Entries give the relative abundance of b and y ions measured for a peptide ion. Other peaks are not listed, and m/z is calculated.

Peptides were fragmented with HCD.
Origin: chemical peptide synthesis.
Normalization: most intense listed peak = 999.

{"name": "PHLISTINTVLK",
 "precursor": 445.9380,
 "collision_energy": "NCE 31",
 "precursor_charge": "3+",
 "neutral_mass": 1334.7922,
 "peakList": [[147.113, 812, "y1"], [235.119, 480, "b2"], [260.197, 349, "y2"], [348.203, 242, "b3"], [460.313, 273, "y4"], [461.287, 391, "b4"], [574.356, 999, "y5"], [649.367, 340, "b6"], [687.440, 230, "y6"]]}

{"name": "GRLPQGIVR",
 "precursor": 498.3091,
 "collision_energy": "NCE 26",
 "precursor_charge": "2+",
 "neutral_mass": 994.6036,
 "peakList": [[175.119, 999, "y1"], [214.130, 229, "b2"], [274.187, 49, "y2"], [327.214, 140, "b3"], [335.206, 267, "y6^2"], [361.719, 73, "b7^2"], [391.748, 154, "y7^2"], [411.253, 57, "b8^2"], [444.293, 87, "y4"], [552.325, 89, "b5"], [609.347, 99, "b6"], [669.404, 728, "y6"], [722.431, 342, "b7"], [782.488, 490, "y7"], [821.499, 661, "b8"]]}

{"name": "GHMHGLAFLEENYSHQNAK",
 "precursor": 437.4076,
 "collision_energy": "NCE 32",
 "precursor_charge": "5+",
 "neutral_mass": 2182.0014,
 "peakList": [[147.113, 816, "y1"], [195.088, 70, "b2"], [218.150, 194, "y2"], [260.608, 72, "b5^2"], [299.159, 188, "y5^2"], [317.150, 356, "b6^2"], [326.128, 51, "b3"], [332.193, 147, "y3"], [342.675, 183, "y6^2"], [352.668, 999, "b7^2"], [424.206, 194, "y7^2"], [426.203, 738, "b8^2"], [460.251, 255, "y4"], [481.228, 211, "y8^2"], [482.745, 215, "b9^2"], [520.208, 189, "b5"], [545.749, 112, "y9^2"], [597.310, 360, "y5"], [633.293, 264, "b6"], [684.342, 470, "y6"], [704.330, 814, "b7"], [847.406, 116, "y7"], [851.398, 431, "b8"]]}

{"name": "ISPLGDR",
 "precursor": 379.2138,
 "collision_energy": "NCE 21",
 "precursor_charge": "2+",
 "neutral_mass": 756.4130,
 "peakList": [[175.119, 10, "y1"], [201.123, 136, "b2"], [230.629, 1, "y4^2"], [279.156, 999, "y5^2"], [290.146, 1, "y2"], [298.176, 4, "b3"], [322.672, 72, "y6^2"], [347.167, 58, "y3"], [411.260, 1, "b4"], [460.251, 39, "y4"], [557.304, 305, "y5"], [644.336, 58, "y6"]]}

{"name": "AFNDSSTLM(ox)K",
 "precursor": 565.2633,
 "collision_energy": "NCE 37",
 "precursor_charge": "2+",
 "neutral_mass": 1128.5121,
 "peakList": [[147.113, 230, "y1"], [219.113, 759, "b2"], [294.148, 999, "y2"], [333.156, 72, "b3"], [407.232, 356, "y3"], [448.183, 40, "b4"], [508.280, 306, "y4"], [595.312, 386, "y5"], [682.344, 545, "y6"], [797.371, 417, "y7"], [911.414, 626, "y8"]]}